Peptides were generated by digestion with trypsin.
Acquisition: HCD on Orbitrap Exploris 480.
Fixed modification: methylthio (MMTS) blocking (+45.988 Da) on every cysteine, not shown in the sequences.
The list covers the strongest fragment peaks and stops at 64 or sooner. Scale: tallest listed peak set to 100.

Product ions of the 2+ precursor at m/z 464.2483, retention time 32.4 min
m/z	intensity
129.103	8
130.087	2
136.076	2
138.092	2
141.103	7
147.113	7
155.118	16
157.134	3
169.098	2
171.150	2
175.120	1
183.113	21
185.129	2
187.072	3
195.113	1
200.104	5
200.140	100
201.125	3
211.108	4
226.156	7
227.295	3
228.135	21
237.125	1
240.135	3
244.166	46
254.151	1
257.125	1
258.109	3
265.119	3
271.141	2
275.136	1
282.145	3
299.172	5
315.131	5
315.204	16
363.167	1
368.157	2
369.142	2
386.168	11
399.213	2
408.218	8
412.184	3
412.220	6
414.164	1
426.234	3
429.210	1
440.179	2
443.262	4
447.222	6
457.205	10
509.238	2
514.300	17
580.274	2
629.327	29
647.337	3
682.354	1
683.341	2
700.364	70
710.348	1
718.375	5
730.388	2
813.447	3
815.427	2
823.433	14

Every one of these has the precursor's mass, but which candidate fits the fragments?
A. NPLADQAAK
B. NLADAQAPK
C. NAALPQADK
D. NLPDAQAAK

B, peptide NLADAQAPK.

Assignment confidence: 99%
Peak labels: 147.113: y1, 244.166: y2, 315.204: y3, 443.262: y4, 514.300: y5, 629.327: y6, 700.364: y7, 813.447: y8, 228.135: b2, 299.172: b3, 129.103: y1-H2O, 130.087: y1-NH3, 226.156: y2-H2O, 426.234: y4-NH3, 682.354: y7-H2O, 683.341: y7-NH3, 211.108: b2-NH3, 282.145: b3-NH3, 200.140: a2, 141.103: int. AP-CO, 157.134: int. LA-CO, 169.098: int. AP, 185.129: int. LA, 187.072: int. AD, 200.104: int. AQ, 258.109: int. ADA, 271.141: int. AQA, 315.131: int. DAQ, 386.168: int. ADAQ